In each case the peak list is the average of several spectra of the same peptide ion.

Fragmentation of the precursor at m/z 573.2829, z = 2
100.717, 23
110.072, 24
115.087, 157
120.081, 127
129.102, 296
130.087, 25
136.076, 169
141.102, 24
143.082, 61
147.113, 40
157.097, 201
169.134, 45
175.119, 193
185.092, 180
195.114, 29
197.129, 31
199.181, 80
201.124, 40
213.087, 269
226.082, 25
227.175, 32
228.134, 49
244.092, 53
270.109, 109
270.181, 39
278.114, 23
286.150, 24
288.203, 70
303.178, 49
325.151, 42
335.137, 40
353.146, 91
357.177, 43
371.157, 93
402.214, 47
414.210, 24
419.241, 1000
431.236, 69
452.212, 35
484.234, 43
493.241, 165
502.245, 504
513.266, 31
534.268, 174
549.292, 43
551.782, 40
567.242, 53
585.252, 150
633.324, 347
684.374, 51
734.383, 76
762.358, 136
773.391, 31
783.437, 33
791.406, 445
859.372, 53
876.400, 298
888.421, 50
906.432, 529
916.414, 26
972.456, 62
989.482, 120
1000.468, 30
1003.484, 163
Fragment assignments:
* 175.119 = y1+ +R
* 419.241 = y3+ +PF
* 534.268 = y4+ +D
* 734.383 = y6+ +TV
* 791.406 = y7+ +G
* 906.432 = y8+ +D
* 1003.484 = y9+ +P
* 502.245 = y9++
* 143.082 = b1+ +[Carbamyl]-V
* 402.214 = y3-NH3+
* 773.391 = y7-H2O+
* 888.421 = y8-H2O+
* 493.241 = y9-H2O++
* 115.087 = a1+
* 185.092 = int(PD-CO)
* 201.124 = int(TV)
* 213.087 = int(PD)
* 270.109 = int(PDG)
* 371.157 = int(PDGT)
* 585.252 = int(PDGTVD)
* 120.081 = immonium F
Proposed peptide: [Carbamyl]-VPDGTVDPFR [0.99]
Monoisotopic mass: 1144.5513 Da | Share of listed intensity explained: 60% | Bonds covered: 7 of 9 | Stretches of unproven order: T5-V6, P8-F9

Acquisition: The origin of the sample is Escherichia coli. Fragmentation = HCD.